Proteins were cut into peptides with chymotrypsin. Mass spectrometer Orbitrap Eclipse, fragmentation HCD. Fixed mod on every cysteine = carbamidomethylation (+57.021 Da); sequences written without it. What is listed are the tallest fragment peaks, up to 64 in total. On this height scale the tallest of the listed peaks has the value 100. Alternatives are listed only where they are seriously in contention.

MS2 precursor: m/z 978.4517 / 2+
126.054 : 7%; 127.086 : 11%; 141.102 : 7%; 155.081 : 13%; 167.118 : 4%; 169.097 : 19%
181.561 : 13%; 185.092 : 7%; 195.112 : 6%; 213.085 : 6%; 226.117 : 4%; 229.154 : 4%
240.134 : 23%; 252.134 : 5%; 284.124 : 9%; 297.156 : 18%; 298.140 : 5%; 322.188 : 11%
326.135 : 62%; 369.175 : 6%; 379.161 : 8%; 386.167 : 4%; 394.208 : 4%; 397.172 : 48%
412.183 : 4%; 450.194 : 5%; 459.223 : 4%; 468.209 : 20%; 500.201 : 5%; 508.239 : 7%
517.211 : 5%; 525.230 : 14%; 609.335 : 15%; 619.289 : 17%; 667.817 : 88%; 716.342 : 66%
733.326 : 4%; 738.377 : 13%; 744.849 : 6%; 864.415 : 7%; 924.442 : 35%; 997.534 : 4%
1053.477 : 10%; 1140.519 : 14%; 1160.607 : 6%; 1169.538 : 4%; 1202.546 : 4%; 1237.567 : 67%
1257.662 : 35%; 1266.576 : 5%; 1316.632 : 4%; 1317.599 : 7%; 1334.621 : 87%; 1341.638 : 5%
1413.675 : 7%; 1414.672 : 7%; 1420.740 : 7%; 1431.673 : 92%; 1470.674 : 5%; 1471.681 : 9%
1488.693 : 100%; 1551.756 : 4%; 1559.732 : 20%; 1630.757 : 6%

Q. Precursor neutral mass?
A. Evaluating 2 × (m/z − 1.00728) gives 1954.889 Da.

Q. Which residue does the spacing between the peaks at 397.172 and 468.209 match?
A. With a residue mass of 71.037, alanine (A) matches the gap of 71.037.

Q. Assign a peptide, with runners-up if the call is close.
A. (ac)-ADPAAGPPPSEGEESTVRF
Posterior probability: 0.99

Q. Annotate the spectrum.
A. internal GP-CO = 127.086, internal PA-CO = 141.102, internal GP = 155.081, internal PP-CO = 167.118, internal PA = 169.097, internal PS = 185.092, internal PP = 195.112, internal DP = 213.085, internal AGP = 226.117, internal PAA = 240.134, internal GPP = 252.134, internal DPA = 284.124, internal PAAG = 297.156, a3 = 298.140, y2 = 322.188, b3 = 326.135, a4 = 369.175, b4-H2O = 379.161, internal PAAGP = 394.208, b4 = 397.172, b5-H2O = 450.194, b5 = 468.209, internal PSEGE = 500.201, internal PPPSE = 508.239, b6 = 525.230, y5 = 609.335, y11 2+ = 619.289, y12 2+ = 667.817, y13 2+ = 716.342, y6 = 738.377, y14 2+ = 744.849, y17 2+ = 864.415, y8 = 924.442, y9 = 1053.477, y10 = 1140.519, y11 = 1237.567, y12-NH3 = 1317.599, y12 = 1334.621, y13-H2O = 1413.675, y13-H2O M+1 = 1414.672, y13 = 1431.673, y14-H2O = 1470.674, y14-NH3 = 1471.681, y14 = 1488.693, y15 = 1559.732, y16 = 1630.757

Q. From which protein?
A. Protein kinase C beta type (PRKCB, P05771), residues 2 to 20.

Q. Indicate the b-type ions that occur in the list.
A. b3, b4, b5 and b6.

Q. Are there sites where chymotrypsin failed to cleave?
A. None were missed.